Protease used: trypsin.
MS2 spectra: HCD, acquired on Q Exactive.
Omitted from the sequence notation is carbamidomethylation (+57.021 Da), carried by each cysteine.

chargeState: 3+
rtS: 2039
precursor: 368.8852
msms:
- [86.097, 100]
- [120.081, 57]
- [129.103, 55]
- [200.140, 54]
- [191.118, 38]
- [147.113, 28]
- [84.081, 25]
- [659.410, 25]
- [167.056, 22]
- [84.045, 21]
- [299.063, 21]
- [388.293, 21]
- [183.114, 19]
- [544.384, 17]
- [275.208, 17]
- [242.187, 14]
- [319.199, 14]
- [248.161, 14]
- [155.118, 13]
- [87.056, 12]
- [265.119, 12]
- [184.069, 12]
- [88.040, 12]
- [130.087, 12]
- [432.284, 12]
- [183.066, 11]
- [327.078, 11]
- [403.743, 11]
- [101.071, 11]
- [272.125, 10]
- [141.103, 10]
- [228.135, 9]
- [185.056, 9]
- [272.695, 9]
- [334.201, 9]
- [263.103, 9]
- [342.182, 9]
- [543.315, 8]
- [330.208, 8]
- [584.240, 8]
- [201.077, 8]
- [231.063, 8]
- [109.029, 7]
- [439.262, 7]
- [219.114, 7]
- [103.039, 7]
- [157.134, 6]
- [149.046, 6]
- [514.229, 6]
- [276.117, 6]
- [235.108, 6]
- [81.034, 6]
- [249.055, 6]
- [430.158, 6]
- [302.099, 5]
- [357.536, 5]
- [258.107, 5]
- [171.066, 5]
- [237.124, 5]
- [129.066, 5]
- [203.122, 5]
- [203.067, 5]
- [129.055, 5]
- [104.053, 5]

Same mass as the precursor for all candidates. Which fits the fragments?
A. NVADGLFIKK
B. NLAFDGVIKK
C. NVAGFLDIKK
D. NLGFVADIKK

NLAFDGVIKK, listed as B. Matches (b and y ions) = 3 for A, 10 for B, 4 for C and 5 for D.

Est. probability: 99%
Peak identities: 84.081 = imm(K-NH3) | 86.097 = imm(L/I) | 87.056 = a1 | 88.040 = imm(D) | 120.081 = imm(F) | 129.103 = y1-H2O | 130.087 = y1-NH3 | 147.113 = y1 | 191.118 = int(AF-CO) | 200.140 = a2 | 219.114 = int(AF) | 228.135 = b2 | 235.108 = int(FD-CO) | 242.187 = int(IK) | 263.103 = int(FD) | 272.125 = int(DGV) | 272.695 = y5(2+) | 275.208 = y2 | 330.208 = y6(2+) | 388.293 = y3 | 403.743 = y7(2+) | 439.262 = y8(2+) | 544.384 = y5 | 659.410 = y6